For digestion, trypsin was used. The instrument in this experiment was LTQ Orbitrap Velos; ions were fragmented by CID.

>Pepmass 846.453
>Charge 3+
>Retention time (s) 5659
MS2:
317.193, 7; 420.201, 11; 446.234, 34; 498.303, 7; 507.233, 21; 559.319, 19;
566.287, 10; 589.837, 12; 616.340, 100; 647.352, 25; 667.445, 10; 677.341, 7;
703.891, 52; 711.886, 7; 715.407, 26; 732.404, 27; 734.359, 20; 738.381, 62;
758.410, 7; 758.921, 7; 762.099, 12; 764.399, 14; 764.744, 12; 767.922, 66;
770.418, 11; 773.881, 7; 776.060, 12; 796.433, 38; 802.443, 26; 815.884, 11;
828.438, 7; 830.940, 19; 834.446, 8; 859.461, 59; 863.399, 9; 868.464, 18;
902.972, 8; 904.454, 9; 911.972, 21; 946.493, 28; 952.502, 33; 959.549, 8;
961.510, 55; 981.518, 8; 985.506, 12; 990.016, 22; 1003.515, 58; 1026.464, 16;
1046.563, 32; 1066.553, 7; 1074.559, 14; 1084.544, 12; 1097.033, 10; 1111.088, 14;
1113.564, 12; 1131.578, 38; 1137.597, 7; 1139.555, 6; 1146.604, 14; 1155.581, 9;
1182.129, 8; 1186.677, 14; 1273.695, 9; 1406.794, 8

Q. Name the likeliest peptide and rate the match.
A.
1) LDLRPGQVLWDIGAGSGSVGIEAAR 99%

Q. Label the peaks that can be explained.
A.
317.193 y3
446.234 y4
498.303 b4
559.319 y5
566.287 y13 2+
589.837 b10 2+
616.340 y6
647.352 b11 2+
703.891 b12 2+
715.407 y7
732.404 b13 2+
758.921 b14-H2O 2+
767.922 b14 2+
770.418 y23 3+
796.433 b15 2+
802.443 y8
830.940 b16-H2O 2+
859.461 y9
868.464 b17 2+
902.972 b18-H2O 2+
911.972 b18 2+
946.493 y10
952.502 b19-H2O 2+
961.510 b19 2+
981.518 b20-NH3 2+
985.506 y11-H2O
990.016 b20 2+
1003.515 y11
1046.563 b21 2+
1074.559 y12
1111.088 b22 2+
1113.564 y13-H2O
1131.578 y13
1137.597 b23-H2O 2+
1146.604 b23 2+
1182.129 b24 2+